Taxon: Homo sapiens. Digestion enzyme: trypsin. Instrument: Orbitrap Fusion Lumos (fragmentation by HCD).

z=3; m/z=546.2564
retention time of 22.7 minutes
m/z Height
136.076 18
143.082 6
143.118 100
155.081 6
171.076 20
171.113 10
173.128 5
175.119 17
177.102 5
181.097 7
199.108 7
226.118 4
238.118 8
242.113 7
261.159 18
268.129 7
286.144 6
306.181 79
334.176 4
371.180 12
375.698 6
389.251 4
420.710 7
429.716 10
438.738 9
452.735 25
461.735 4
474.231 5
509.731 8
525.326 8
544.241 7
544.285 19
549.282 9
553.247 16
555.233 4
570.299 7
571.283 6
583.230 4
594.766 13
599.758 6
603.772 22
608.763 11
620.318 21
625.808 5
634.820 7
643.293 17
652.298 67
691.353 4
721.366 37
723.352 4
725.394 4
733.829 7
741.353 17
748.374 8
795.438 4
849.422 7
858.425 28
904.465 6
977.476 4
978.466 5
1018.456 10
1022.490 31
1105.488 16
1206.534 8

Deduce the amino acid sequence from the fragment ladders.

Precursor at m/z 546.2564 and 3+, hence neutral mass 1635.747 Da.

y ladder (C-terminus first), start = water + proton (19.018):
y1 175.119: +156.101 = R
y3 389.251: +214.132 = tentatively L/I + T, order unknown
y4 549.282: +160.031 = C(+57.02)
y5 620.318: +71.036 = A
y6 721.366: +101.048 = T
y7 858.425: +137.059 = H
y8 1018.456: +160.031 = C(+57.02)
y9 1105.488: +87.032 = S
y10 1206.534: +101.046 = T
From the last y ion to the whole peptide (MH+): 430.22 = residues not identified by this step

Stepping through the b ions from the N-terminus, beginning from a proton (1.007):
b1 171.113: +170.106 = L/I with the terminal +57.02
b2 334.176: +163.063 = Y

Given the precursor mass, the b ion at 334.176 and the y ion at 1206.534 break bonds that are 97.05 apart: P

Result: [Carbamidomethyl]-LYPTSC[Carbamidomethyl]HTAC[Carbamidomethyl][214.132]R, incomplete where a mass is shown. L stands for leucine or isoleucine, which have the same mass.

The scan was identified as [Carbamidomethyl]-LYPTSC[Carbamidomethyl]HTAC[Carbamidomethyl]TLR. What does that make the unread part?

- TL: calculated 214.132, observed 214.132
Whole peptide: calculated 1635.750 Da, measured 1635.747.

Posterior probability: 0.85
Annotation: Y immonium = 136.08 | a1 = 143.12 | b1 = 171.11 | y1 = 175.12 | int. PT-H2O = 181.10 | int. PT = 199.11 | a2 = 306.18 | b2 = 334.18 | y3 = 389.25 | y7-H2O++ = 420.71 | y7++ = 429.72 | y8++ = 509.73 | y9-H2O++ = 544.24 | y4 = 549.28 | y9++ = 553.25 | int. PTSC[Carbamidomethyl]H = 583.23 | y10-H2O++ = 594.77 | y10++ = 603.77 | y5 = 620.32 | y11-H2O++ = 643.29 | y11++ = 652.30 | y6 = 721.37 | y12++ = 733.83 | y7 = 858.43 | y8 = 1018.46 | y9 = 1105.49 | y10 = 1206.53